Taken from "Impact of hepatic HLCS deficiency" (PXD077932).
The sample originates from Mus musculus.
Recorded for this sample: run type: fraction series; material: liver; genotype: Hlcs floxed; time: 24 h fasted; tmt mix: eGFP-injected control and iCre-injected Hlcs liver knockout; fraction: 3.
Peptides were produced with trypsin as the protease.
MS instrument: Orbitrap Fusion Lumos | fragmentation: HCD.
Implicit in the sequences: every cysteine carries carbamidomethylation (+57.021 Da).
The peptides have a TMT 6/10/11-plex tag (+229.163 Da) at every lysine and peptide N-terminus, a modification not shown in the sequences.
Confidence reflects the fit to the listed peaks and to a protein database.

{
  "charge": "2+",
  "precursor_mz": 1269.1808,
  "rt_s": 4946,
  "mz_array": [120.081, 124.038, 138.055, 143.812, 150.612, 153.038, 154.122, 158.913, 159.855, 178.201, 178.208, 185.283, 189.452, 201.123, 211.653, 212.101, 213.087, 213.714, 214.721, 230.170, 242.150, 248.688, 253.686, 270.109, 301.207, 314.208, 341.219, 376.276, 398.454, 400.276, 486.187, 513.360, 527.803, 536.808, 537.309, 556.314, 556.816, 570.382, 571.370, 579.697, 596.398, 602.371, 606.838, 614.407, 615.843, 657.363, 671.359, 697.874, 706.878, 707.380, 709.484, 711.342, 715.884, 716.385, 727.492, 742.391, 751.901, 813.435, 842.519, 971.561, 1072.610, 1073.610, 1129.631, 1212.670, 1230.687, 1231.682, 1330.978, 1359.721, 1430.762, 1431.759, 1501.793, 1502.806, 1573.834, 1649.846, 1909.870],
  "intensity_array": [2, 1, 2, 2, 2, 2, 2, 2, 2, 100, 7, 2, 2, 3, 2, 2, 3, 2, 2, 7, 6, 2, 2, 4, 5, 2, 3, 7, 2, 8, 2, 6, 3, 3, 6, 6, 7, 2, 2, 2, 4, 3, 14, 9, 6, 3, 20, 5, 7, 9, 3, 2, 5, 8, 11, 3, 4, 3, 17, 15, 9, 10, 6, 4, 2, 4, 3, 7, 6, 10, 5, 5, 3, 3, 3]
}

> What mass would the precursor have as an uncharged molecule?
2536.347 Da, the result of (m/z minus 1.00728) times 2.

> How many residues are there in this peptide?
Peptide length = 23 residues.

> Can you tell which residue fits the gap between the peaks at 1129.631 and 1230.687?
It works out to 101.056, which fits threonine (T) (residue mass 101.048).

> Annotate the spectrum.
842.519 [b6], 971.561 [b7], 727.492 [b5], 1073.610 [b8 iso1], 1431.759 [b12 iso1], 614.407 [b4], 1072.610 [b8], 400.276 [b2], 230.170 [cleaved tag], 1359.721 [b11], 513.360 [b3], 1430.762 [b12], 1129.631 [b9], 1502.806 [b13 iso1], 1501.793 [b13], 301.207 [b1], 1212.670 [b10-H2O], 596.398 [b4-H2O], 341.219 [int. VLQ], 709.484 [b5-H2O], 1230.687 [b10], 314.208 [int. VLT]

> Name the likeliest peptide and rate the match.
AVLTIDETGTEAAAATVLQVATY 99%